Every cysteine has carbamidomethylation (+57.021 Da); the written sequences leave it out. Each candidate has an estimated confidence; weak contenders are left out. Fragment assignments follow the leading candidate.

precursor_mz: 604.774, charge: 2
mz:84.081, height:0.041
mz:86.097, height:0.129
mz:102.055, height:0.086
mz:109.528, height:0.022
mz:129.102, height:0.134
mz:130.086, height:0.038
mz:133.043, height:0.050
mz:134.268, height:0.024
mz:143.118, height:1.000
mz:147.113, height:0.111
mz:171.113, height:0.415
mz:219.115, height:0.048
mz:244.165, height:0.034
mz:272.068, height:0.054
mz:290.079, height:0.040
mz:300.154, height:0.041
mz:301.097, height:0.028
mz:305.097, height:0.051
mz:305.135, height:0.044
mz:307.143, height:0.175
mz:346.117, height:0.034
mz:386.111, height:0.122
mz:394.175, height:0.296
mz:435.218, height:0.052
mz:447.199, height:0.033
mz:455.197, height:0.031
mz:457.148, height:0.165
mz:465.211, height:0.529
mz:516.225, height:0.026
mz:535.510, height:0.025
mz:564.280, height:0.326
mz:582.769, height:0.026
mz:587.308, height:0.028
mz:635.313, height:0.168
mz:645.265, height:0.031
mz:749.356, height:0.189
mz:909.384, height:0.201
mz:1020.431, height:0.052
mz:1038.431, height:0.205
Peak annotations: y1 (147.113) | y2 (307.143) | y3 (394.175) | y4 (465.211) | y5 (564.280) | y6 (635.313) | y7 (749.356) | y8 (909.384) | y8 2+ (455.197) | y9 (1038.431) | b2 (171.113) | b3 (300.154) | b6 (645.265) | y1-H2O (129.102) | y1-NH3 (130.086) | y4-H2O (447.199) | y9-H2O (1020.431) | a2 (143.118) | internal-EC-H2O (272.068) | internal-EC (290.079) | internal-CNA (346.117) | K-NH3 immonium (84.081) | L/I immonium (86.097) | E immonium (102.055) | C(cam) immonium (133.043)
Leading candidate: GIECNAVASCK 0.99
Molecular formula: C47H81N15O18S2
Calculated monoisotopic mass: 1207.5325 Da
Share of listed intensity explained: 86%
Bond coverage: 9 of 10
Taxon: Psylliodes chrysocephalus
Residues whose order the peaks leave open: G1-I2

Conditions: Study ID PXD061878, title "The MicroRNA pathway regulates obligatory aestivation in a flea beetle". Origin (species): Psylliodes chrysocephalus. Sample details: material: whole body, adult females (pool of 4). The proteins underwent trypsin digestion. Fragmentation was carried out by HCD, with Q Exactive as the instrument.